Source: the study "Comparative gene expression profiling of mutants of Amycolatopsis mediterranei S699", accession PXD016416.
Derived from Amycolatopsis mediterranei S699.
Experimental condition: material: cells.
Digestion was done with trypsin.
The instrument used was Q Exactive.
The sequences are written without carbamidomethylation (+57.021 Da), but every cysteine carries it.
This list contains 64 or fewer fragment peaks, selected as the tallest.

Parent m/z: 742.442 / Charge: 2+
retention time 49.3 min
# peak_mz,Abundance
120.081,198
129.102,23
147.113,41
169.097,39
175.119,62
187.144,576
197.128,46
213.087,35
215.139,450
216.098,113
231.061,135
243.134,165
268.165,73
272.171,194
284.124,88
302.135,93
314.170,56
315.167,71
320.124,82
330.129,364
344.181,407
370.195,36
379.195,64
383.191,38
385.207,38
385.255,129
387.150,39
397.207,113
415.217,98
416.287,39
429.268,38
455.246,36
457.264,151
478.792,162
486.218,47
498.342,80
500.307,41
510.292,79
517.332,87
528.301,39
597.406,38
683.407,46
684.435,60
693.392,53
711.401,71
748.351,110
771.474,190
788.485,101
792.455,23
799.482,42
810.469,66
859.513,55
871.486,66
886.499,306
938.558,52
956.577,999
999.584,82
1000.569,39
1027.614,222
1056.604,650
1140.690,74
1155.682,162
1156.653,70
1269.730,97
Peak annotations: y1 +K = 147.113, y4 +GLV = 416.287, y5 +T = 517.332, y8 +GTL = 788.485, y9 +A = 859.513, y10 +P = 956.577, y10 2+ = 478.792, y11 +A = 1027.614, y12 +L = 1140.690, y13 +E = 1269.730, b2 +TI = 215.139, b3 +E = 344.181, b4 +L = 457.264, b5 +A = 528.301, y1-H2O = 129.102, y5-NH3 = 500.307, y10-H2O = 938.558, y14-NH3 2+ = 683.407, b2-H2O = 197.128, b5-H2O = 510.292, a2 = 187.144, a4 = 429.268, int. AP = 169.097, int. IE = 243.134, int. ELA = 314.170
Best hit: TIELAPAGTLTGLVK
Probability: 99%
Other contenders: none
Modified residues: none | Chemical formula: C67H118N16O21 | Matched intensity: 49% | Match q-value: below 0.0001 | Species: Amycolatopsis mediterranei | Order not shown by the fragments: T1-I2, G8-L10, G12-V14